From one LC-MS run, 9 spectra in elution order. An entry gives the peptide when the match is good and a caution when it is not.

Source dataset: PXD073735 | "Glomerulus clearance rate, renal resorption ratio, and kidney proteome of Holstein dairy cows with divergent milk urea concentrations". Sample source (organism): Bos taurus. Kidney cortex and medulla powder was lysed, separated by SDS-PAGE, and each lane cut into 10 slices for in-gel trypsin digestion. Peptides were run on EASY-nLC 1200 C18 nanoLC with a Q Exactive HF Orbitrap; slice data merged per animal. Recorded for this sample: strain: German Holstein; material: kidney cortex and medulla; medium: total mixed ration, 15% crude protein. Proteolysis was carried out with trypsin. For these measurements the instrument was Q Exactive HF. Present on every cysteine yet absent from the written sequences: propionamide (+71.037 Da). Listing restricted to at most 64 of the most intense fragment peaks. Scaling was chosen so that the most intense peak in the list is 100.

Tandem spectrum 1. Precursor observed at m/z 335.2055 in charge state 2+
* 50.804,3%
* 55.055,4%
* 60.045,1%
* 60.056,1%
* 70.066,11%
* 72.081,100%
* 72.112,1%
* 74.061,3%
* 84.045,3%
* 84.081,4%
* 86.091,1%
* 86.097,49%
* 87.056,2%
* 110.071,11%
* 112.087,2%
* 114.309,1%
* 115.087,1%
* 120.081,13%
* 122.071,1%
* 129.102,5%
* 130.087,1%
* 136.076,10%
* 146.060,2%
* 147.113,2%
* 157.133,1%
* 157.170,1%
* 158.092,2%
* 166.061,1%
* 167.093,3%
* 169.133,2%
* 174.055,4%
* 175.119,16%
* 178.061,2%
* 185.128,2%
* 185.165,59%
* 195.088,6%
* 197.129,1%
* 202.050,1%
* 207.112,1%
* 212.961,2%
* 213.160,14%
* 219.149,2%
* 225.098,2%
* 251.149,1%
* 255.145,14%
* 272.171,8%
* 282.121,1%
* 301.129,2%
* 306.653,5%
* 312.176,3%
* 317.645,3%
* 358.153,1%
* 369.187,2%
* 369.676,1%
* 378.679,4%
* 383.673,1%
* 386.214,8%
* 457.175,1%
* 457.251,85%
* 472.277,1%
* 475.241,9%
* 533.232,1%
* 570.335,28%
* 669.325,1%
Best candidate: VLAGPGR [0.45]; alternatively VLAGGPR [0.05]
The order of two neighbouring residues is in doubt.
Neutral mass: 668.396 Da
Fragment ions (best match):
* 50.804,3% "?"
* 55.055,4% "?"
* 60.045,1% "?"
* 60.056,1% "?"
* 70.066,11% "imm(P)"
* 72.081,100% "imm(V)"
* 72.112,1% "?"
* 74.061,3% "?"
* 84.045,3% "?"
* 84.081,4% "?"
* 86.091,1% "?"
* 86.097,49% "imm(L/I)"
* 87.056,2% "?"
* 110.071,11% "?"
* 112.087,2% "imm(R-NH3)"
* 114.309,1% "?"
* 115.087,1% "?"
* 120.081,13% "?"
* 122.071,1% "?"
* 129.102,5% "?"
* 130.087,1% "?"
* 136.076,10% "?"
* 146.060,2% "?"
* 147.113,2% "?"
* 157.133,1% "LA-CO internal"
* 157.170,1% "?"
* 158.092,2% "y1-NH3"
* 166.061,1% "?"
* 167.093,3% "?"
* 169.133,2% "?"
* 174.055,4% "?"
* 175.119,16% "y1"
* 178.061,2% "?"
* 185.128,2% "LA internal"
* 185.165,59% "a2"
* 195.088,6% "?"
* 197.129,1% "?"
* 202.050,1% "?"
* 207.112,1% "?"
* 212.961,2% "?"
* 213.160,14% "b2"
* 219.149,2% "?"
* 225.098,2% "?"
* 251.149,1% "?"
* 255.145,14% "?"
* 272.171,8% "?"
* 282.121,1% "?"
* 301.129,2% "?"
* 306.653,5% "?"
* 312.176,3% "?"
* 317.645,3% "?"
* 358.153,1% "?"
* 369.187,2% "y4-NH3"
* 369.676,1% "?"
* 378.679,4% "?"
* 383.673,1% "?"
* 386.214,8% "y4"
* 457.175,1% "?"
* 457.251,85% "y5"
* 472.277,1% "?"
* 475.241,9% "?"
* 533.232,1% "?"
* 570.335,28% "y6"
* 669.325,1% "?"

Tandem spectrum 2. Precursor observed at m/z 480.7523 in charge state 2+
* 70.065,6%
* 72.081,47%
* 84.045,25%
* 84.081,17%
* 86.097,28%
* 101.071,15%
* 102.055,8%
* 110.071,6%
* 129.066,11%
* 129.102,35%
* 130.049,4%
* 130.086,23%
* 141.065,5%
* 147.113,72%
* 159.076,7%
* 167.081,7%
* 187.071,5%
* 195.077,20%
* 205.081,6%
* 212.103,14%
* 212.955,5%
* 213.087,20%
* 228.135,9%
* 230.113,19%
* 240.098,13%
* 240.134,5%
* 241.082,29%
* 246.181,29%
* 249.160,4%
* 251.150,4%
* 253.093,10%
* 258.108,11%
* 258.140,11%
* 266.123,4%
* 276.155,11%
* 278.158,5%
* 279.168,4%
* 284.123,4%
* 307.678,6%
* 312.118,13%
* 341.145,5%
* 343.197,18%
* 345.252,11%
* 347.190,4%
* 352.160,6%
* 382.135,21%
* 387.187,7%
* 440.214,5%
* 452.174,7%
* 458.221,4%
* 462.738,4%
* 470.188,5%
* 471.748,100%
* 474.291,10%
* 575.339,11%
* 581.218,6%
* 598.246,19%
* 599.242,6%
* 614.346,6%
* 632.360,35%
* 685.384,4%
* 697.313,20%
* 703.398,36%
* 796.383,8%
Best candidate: unknown
Neutral mass: 959.490 Da

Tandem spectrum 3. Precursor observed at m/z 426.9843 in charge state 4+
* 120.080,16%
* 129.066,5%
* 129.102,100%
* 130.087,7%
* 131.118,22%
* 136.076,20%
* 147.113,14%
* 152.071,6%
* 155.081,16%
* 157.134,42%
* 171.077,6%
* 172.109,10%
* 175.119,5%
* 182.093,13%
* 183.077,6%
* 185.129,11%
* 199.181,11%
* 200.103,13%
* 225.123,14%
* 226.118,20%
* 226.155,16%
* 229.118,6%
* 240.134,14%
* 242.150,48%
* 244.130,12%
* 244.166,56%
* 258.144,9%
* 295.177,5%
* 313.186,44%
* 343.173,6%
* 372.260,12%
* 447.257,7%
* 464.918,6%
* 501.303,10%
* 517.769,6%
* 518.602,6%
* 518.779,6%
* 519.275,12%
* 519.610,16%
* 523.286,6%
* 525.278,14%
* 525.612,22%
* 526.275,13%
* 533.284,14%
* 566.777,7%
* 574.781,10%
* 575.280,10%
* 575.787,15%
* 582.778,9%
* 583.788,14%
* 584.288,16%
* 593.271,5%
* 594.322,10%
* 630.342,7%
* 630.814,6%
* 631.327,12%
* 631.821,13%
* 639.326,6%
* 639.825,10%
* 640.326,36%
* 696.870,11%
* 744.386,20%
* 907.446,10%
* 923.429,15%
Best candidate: none found
Neutral mass: 1703.908 Da

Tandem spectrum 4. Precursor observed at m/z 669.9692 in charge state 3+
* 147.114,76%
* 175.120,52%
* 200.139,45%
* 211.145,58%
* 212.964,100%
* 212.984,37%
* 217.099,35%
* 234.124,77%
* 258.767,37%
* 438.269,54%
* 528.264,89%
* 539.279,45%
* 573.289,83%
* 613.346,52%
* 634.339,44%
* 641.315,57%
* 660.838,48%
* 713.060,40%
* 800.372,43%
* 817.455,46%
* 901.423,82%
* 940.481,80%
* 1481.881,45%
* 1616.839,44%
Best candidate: no peptide assigned
Neutral mass: 2006.886 Da

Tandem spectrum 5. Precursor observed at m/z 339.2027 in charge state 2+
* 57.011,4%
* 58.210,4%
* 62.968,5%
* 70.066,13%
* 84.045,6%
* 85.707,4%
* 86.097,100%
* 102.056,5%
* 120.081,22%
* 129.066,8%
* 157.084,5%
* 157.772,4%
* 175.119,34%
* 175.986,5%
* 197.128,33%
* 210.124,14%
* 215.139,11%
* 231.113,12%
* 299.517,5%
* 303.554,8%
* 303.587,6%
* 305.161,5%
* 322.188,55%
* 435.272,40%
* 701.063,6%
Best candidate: unassigned
Neutral mass: 676.391 Da

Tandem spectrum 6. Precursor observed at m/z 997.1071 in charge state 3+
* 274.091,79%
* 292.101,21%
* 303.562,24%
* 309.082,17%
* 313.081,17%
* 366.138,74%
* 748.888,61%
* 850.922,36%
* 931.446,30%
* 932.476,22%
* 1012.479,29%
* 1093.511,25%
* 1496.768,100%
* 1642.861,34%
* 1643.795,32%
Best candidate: not identified
Neutral mass: 2988.299 Da

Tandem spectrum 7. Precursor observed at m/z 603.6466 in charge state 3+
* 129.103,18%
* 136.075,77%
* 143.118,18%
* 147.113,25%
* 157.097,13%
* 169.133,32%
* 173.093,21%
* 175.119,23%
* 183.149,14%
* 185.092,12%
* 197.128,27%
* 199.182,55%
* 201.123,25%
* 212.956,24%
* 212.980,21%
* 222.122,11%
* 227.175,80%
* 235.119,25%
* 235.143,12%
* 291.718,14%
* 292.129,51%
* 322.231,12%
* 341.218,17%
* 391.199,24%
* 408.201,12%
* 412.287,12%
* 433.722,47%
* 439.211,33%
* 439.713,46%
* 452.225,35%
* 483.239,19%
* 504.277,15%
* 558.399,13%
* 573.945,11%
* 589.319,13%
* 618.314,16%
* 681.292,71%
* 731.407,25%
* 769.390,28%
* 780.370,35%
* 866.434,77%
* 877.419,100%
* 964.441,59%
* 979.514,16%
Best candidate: none found
Neutral mass: 1807.918 Da

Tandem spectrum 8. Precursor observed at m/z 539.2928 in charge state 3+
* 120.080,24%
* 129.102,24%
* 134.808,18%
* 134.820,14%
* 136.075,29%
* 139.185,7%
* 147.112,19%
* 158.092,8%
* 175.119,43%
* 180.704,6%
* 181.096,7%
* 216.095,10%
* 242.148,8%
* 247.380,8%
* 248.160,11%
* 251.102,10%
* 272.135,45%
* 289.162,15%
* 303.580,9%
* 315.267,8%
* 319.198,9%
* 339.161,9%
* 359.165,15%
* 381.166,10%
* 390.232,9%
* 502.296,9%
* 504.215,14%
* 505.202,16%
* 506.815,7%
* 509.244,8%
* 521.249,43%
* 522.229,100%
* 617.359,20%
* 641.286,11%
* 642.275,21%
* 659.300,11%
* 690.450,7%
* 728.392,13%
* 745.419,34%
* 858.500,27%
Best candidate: not identified
Neutral mass: 1614.857 Da

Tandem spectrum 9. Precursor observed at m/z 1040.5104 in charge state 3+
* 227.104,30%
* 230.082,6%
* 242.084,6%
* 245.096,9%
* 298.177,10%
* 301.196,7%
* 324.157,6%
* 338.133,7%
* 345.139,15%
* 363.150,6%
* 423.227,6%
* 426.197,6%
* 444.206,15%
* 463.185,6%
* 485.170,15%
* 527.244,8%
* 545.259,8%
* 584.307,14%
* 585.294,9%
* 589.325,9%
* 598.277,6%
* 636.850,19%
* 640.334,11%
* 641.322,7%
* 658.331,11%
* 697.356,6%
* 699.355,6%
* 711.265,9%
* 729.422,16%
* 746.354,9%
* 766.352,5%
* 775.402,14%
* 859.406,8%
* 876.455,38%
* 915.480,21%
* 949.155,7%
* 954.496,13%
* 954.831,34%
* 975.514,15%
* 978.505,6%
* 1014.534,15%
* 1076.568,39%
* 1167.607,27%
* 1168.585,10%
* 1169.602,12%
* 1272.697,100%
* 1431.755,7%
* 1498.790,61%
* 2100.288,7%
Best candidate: unidentified
Neutral mass: 3118.509 Da